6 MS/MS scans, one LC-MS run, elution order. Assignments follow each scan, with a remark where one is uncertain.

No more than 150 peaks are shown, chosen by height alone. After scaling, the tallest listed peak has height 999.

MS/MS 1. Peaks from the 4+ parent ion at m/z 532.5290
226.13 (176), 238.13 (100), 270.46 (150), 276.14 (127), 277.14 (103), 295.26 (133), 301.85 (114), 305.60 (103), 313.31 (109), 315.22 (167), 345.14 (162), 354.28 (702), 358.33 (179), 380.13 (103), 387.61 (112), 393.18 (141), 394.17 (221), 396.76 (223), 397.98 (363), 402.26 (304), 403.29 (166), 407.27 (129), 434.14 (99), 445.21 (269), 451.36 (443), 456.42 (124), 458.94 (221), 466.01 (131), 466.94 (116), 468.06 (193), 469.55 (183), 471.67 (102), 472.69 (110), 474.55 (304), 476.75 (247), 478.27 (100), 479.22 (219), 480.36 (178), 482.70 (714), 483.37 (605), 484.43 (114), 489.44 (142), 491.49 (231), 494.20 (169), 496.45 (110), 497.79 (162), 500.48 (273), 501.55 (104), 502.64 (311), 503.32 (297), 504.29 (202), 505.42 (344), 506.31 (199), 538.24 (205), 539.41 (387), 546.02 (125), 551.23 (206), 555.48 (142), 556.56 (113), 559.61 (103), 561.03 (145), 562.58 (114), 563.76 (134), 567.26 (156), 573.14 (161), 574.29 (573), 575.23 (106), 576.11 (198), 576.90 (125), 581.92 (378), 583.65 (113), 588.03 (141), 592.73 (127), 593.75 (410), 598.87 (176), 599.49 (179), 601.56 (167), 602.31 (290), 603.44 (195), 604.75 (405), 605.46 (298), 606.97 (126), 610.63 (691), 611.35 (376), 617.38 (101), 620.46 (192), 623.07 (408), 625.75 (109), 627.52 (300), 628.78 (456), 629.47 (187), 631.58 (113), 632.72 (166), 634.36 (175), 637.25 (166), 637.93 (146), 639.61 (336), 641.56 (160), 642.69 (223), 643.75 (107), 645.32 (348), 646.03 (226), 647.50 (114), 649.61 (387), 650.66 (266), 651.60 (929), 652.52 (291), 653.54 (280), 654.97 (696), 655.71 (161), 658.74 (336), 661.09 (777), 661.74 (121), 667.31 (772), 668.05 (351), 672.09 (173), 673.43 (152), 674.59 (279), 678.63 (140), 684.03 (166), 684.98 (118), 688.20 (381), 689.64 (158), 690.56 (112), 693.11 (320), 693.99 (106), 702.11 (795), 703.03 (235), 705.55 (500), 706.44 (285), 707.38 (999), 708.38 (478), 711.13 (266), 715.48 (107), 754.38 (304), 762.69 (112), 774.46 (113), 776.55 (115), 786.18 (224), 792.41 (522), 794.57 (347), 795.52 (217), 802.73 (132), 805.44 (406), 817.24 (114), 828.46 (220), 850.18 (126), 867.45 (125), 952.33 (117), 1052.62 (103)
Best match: (+27.99)-SKSQQQLHSPALSPAHSPAK, 0.70; alternatively S(+27.99)KSQQQLHSPALSPAHSPAK, 0.05
Explained peaks, taking the likeliest candidate:
707.38: y7
667.31: b12(2+)
610.63: y6 or b11(2+)
483.37: b8(2+)
708.38: y7 M+1
539.41: y5
581.92: y12(2+)
794.57: y8
402.26: y4
711.13: b13(2+)
828.46: b7
795.52: y8 M+1
315.22: y3
715.48: b6
1052.62: b9

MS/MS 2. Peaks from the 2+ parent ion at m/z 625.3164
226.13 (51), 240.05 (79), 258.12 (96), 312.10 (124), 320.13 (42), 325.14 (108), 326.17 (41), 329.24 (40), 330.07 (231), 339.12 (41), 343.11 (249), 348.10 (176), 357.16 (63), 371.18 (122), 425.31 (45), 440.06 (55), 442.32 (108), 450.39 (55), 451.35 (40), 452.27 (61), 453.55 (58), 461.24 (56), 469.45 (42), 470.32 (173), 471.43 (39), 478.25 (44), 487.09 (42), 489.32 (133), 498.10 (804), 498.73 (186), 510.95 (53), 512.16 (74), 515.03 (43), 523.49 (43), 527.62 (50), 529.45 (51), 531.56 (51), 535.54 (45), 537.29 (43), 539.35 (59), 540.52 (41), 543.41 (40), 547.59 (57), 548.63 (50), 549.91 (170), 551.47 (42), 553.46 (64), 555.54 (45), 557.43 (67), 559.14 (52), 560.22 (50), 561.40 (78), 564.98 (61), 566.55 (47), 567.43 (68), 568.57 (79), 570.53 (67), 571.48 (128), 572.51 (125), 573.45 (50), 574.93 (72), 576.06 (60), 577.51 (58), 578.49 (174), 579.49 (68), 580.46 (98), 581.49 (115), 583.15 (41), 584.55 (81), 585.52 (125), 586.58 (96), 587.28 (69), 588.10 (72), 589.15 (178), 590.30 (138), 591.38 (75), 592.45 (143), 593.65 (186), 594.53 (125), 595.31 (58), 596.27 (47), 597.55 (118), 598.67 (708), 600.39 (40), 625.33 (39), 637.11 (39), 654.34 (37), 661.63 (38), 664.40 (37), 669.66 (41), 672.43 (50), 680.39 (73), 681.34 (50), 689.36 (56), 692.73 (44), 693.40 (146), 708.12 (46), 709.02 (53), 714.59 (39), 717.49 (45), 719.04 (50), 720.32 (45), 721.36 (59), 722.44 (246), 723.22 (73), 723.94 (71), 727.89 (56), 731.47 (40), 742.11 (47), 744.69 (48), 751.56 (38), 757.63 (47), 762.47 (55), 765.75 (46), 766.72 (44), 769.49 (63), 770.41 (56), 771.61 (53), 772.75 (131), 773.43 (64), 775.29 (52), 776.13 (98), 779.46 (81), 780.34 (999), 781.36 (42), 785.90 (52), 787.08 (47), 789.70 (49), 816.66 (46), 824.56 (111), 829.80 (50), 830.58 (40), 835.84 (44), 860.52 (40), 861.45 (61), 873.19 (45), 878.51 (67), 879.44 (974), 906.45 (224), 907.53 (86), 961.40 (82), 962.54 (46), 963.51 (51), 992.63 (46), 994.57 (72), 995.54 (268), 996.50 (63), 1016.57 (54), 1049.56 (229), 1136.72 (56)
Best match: LSGIVSDQTN(+0.98)SK, 0.65; alternatively LSGIVSDQ(+0.98)TNSK, 0.25
Explained peaks, taking the likeliest candidate:
780.34: y7
879.44: y8
1049.56: y10
470.32: b5
693.40: y6
371.18: b4
442.32: a5
258.12: b3
557.43: b6
861.45: y8-H2O
539.35: b6-H2O
1016.57: b10
672.43: b7
781.36: y7 M+1
471.43: b5 M+1
654.34: b7-H2O

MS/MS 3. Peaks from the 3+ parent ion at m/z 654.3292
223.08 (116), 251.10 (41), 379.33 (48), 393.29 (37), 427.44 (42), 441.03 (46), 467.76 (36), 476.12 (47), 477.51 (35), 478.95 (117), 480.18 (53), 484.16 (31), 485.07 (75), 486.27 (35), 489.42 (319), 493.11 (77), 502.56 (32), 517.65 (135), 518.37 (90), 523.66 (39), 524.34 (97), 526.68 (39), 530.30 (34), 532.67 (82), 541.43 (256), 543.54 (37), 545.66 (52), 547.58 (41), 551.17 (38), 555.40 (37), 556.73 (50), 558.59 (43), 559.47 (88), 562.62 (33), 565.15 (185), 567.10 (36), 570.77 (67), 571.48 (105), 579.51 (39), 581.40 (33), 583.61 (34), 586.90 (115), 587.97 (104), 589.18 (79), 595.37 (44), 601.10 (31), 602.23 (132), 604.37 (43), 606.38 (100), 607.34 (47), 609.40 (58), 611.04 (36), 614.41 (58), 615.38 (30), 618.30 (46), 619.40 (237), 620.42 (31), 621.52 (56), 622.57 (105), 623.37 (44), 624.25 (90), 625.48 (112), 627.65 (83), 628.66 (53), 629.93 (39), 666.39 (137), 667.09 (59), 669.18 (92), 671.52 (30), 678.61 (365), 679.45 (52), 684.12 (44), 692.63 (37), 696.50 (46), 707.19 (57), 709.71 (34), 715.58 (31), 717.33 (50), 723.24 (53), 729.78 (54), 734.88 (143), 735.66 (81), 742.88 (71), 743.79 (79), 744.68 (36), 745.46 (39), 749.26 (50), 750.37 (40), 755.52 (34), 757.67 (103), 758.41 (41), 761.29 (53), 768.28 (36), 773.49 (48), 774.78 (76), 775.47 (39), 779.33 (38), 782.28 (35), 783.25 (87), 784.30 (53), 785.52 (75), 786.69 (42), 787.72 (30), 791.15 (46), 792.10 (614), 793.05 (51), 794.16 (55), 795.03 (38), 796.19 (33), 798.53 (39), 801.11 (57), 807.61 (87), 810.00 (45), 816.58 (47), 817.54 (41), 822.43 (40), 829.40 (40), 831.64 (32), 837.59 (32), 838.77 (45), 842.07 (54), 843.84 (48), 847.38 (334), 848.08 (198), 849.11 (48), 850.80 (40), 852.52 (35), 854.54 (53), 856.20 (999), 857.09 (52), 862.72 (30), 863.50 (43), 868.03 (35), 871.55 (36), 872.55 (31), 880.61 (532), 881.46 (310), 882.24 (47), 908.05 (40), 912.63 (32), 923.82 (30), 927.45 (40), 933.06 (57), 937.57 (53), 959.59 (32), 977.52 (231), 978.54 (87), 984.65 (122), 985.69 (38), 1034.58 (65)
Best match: SYQNLAH(+57.02)LPPSYESAVK, 0.60
Explained peaks:
856.20: y15(2+)
792.10: y14(2+)
880.61: y8
678.61: y12(2+)
489.42: y9(2+)
881.46: y8 M+1
541.43: b9(2+)
977.52: y9
734.88: y13(2+)
984.65: b8
223.08: a2
606.38: b5
978.54: y9 M+1
783.25: y14-H2O(2+) or y7
379.33: b3
607.34: b5 M+1
696.50: y6
985.69: b8 M+1
871.55: b7

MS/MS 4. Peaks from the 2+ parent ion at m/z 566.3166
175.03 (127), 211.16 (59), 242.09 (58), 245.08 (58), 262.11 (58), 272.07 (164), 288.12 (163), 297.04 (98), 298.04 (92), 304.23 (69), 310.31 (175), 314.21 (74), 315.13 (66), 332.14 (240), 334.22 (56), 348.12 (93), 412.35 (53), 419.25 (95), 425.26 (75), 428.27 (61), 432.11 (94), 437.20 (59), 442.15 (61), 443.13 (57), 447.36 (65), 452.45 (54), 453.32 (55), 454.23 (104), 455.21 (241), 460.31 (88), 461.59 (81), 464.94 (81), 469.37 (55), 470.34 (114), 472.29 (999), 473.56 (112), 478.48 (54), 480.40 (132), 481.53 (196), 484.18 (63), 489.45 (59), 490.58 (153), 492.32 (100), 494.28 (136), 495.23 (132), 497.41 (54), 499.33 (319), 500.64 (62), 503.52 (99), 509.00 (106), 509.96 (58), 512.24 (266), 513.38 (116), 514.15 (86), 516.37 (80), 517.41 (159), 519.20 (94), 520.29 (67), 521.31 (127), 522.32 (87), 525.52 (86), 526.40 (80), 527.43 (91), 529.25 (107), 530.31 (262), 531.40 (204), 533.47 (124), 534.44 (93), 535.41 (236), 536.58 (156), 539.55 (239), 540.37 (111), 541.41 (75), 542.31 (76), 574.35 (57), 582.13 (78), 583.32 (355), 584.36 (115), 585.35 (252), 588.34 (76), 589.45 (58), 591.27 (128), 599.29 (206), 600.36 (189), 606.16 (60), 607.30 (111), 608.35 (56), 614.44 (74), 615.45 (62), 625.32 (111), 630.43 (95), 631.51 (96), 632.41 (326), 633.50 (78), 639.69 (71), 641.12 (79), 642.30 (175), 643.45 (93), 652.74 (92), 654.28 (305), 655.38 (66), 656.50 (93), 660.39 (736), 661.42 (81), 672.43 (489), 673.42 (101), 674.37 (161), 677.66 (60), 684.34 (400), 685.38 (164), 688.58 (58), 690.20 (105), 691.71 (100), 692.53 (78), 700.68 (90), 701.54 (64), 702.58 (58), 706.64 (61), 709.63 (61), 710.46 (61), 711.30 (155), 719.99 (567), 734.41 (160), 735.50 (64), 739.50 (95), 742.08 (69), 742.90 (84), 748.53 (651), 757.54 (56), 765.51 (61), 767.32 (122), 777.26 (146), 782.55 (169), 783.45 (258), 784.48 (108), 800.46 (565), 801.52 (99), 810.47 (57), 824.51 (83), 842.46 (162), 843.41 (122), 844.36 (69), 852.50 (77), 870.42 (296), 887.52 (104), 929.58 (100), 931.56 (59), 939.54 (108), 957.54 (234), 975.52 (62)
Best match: (+27.99)-FRQSLPLSR, 0.85
Modifications: formylation on the N-terminus
Error: -0.9 ppm
Explained intensity: 28%
Backbone bonds with an ion: 7 of 8
Explained peaks:
472.29: y4
660.39: b5
800.46: y7
672.43: y6
870.42: b7
783.45: y7-NH3
585.35: y5
332.14: b2
957.54: b8
642.30: b5-H2O
175.03: y1
784.48: y7-NH3 M+1
939.54: b8-H2O or y8-NH3
529.25: b4-H2O
454.23: y4-H2O
673.42: y6 M+1
801.52: y7 M+1
643.45: b5-H2O M+1
460.31: b3
661.42: b5 M+1
852.50: b7-H2O
314.21: b2-H2O
304.23: a2
442.15: b3-H2O
262.11: y2
245.08: y2-NH3
757.54: b6

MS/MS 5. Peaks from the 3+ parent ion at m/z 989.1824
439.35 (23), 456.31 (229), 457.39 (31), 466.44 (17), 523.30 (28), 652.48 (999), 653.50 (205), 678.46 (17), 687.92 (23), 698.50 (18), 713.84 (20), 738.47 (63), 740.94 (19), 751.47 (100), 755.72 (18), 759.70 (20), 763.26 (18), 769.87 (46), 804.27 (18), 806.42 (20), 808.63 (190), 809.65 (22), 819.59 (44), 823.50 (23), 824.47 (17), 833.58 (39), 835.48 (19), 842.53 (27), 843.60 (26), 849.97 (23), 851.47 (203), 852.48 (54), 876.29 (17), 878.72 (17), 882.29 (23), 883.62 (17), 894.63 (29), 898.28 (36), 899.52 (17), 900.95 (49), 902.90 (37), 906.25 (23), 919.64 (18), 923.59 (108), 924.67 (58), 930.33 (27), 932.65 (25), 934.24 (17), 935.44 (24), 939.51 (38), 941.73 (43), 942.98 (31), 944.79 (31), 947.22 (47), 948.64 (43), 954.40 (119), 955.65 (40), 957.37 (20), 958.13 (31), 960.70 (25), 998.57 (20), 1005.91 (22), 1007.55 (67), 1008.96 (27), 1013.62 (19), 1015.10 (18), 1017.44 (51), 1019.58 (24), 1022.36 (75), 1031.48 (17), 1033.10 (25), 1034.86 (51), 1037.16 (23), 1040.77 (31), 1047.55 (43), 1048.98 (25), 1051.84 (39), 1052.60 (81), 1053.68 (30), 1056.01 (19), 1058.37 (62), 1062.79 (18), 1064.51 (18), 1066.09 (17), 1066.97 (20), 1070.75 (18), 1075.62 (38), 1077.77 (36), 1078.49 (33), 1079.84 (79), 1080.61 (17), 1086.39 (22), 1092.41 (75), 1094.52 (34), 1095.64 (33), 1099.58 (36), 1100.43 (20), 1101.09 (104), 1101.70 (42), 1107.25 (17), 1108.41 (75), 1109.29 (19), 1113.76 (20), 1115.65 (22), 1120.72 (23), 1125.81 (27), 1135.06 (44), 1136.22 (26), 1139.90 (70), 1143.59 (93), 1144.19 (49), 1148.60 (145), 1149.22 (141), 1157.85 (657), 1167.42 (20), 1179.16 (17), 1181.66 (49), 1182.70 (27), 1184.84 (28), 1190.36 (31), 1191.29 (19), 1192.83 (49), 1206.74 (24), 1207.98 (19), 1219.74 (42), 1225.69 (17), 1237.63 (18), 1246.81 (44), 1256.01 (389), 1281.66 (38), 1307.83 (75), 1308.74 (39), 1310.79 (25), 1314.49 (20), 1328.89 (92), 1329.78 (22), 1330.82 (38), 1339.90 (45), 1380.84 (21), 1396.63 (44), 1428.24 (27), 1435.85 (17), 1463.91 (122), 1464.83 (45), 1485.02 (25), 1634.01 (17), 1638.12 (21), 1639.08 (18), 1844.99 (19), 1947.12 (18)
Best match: (+27.99)-HKSEVEIPATVTAFVFEEDGVPVPALR, 0.80; alternatively HKS(+27.99)EVEIPATVTAFVFEEDGVPVPALR, 0.05
Explained peaks, taking the likeliest candidate:
652.48: y6
1157.85: b21(2+)
1256.01: b23(2+)
456.31: y4
653.50: y6 M+1
851.47: b7
808.63: y8
1148.60: b21-H2O(2+)
923.59: y9
751.47: y7
1328.89: y12
1052.60: y10
738.47: b6
924.67: y9 M+1
852.48: b7 M+1
1181.66: y11
1339.90: b25(2+)
819.59: b15(2+)
457.39: y4 M+1
1053.68: y10 M+1
1182.70: y11 M+1
1019.58: b9
1120.72: b10
439.35: y4-NH3
1329.78: y12 M+1
809.65: y8 M+1
1947.12: y18

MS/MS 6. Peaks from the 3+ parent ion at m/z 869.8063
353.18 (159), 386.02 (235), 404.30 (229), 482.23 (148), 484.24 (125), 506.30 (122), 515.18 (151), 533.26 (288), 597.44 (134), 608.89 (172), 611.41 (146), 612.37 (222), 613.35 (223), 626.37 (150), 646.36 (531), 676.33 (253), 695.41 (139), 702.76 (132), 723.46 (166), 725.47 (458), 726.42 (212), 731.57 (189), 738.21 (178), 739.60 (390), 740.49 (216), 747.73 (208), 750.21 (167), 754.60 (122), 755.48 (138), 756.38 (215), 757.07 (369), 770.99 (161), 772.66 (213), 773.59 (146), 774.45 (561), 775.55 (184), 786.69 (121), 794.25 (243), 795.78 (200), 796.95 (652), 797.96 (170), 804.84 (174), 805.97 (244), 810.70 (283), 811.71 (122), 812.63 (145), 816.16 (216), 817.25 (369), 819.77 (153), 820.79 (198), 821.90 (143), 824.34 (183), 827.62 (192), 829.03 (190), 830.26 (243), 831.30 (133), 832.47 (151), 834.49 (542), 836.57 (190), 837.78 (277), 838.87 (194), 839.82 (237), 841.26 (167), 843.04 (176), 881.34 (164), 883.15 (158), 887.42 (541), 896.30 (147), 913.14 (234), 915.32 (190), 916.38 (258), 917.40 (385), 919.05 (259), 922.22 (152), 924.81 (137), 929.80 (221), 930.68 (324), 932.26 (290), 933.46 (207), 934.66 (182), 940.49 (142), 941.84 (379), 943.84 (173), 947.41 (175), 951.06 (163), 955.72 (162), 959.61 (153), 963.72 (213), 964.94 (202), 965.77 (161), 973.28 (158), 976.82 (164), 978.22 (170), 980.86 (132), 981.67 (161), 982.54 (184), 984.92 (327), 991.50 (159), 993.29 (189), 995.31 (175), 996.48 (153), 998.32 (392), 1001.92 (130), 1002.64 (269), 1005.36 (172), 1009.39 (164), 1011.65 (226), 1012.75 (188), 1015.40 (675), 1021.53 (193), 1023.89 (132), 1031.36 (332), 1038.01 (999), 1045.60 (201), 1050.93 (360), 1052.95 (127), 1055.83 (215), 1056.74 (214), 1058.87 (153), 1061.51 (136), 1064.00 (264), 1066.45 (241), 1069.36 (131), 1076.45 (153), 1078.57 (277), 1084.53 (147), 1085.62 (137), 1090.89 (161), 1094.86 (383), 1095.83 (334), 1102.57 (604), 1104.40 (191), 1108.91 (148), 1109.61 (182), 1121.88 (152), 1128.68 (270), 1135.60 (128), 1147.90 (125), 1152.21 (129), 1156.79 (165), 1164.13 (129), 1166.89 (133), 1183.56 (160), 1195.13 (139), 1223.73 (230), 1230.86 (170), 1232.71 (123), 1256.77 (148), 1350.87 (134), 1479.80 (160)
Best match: LQLEQIQ(+0.98)QLQQQLQLQLEEQK, 0.25; alternatively LQLEQIQQ(+0.98)LQQQLQLQLEEQK, 0.20; alternatively LQ(+0.98)LEQIQQLQQQLQLQLEEQK, 0.20; alternatively LQLEQ(+0.98)IQQLQQQLQLQLEEQK, 0.20
Explained peaks, taking the likeliest candidate:
1038.01: b17(2+)
1015.40: y8
796.95: b13(2+)
1102.57: b18(2+)
774.45: y6
887.42: y7
646.36: y5
725.47: b6
998.32: y16(2+)
917.40: b15(2+)
941.84: y15(2+)
757.07: y12(2+)
533.26: y4
1078.57: b9-NH3
1128.68: y9
1223.73: b10
404.30: y3
612.37: b5 or b10(2+)
726.42: b6 M+1
982.54: b8
775.55: y6 M+1
981.67: b16(2+)
1479.80: b12
1256.77: y10
484.24: b4

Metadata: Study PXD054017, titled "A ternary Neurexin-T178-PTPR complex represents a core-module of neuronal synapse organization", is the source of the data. Organisms in this study: Mus musculus and Rattus norvegicus. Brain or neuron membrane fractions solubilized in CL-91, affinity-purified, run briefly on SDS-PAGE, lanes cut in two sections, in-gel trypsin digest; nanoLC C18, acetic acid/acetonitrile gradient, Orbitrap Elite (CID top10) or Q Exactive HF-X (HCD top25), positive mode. Sample details: material: brain membrane fraction; treatment: affinity purification with anti-RTN4R; method: Orbitrap Elite, CID top10. Proteins were proteolysed with trypsin. Fragment tolerance: 0.5 m/z.